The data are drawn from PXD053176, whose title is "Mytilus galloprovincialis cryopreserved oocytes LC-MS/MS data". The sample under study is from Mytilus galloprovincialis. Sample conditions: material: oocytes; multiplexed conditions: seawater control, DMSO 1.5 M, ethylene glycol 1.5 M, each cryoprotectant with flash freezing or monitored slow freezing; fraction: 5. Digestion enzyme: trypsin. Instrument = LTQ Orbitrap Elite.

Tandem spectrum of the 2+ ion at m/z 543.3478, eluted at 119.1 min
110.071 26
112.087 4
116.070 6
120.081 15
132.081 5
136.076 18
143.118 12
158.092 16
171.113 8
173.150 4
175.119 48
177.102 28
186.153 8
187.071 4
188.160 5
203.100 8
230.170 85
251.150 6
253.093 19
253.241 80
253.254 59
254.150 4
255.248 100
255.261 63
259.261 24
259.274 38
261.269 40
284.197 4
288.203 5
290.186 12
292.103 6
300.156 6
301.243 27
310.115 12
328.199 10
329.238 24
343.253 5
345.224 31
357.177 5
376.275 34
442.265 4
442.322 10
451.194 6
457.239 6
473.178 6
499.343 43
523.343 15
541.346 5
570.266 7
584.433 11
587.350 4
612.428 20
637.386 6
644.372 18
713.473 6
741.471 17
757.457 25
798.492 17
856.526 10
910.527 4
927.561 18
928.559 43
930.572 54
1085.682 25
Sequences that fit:
1) [TMT6plex]-VLGIEGLR (prob. 0.99)
Modified residues: a TMT 6/10/11-plex tag on the N-terminus
Elemental formula: C46[13C]4H89N12[15N]O13
Error: +0.3 ppm
Intensity explained: 36%
Protein: Choline dehydrogenase (MGAL_10B004822, A0A8B6FLW8)
Matched peaks: 175.119 is y1, 288.203 is y2, 345.224 is y3, 587.350 is y5, 644.372 is y6, 757.457 is y7, 329.238 is b1, 442.322 is b2, 499.343 is b3, 612.428 is b4, 741.471 is b5, 798.492 is b6, 158.092 is y1-NH3, 328.199 is y3-NH3, 457.239 is y4-NH3, 301.243 is a1, 584.433 is a4, 713.473 is a5, 1085.682 is p, 284.197 is internal LGI, 300.156 is internal GIE, 357.177 is internal GIEG, 112.087 is imm R-NH3, 230.170 is whole tag